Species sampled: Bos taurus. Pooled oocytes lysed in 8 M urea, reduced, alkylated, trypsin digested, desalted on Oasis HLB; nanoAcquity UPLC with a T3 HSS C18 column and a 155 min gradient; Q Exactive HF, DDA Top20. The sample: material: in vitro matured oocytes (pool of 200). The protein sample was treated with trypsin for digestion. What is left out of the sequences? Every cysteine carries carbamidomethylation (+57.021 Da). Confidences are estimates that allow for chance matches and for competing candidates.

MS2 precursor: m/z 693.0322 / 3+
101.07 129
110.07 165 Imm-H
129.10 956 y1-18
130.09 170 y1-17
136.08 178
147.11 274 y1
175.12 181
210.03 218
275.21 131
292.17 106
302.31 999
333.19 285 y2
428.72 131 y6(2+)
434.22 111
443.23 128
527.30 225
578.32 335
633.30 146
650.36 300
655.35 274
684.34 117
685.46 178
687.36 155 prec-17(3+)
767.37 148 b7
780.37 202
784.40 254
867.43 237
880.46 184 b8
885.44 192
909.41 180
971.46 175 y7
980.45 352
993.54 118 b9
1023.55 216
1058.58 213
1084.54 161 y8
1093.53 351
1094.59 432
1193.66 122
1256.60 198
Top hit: KAAHETEIILDHEKEWK
Posterior probability: 90%
Formula: C93H145N25O29
Bond coverage: 7 of 16
Species: Bos taurus
Order taken from the database: K1-E7, H12-E15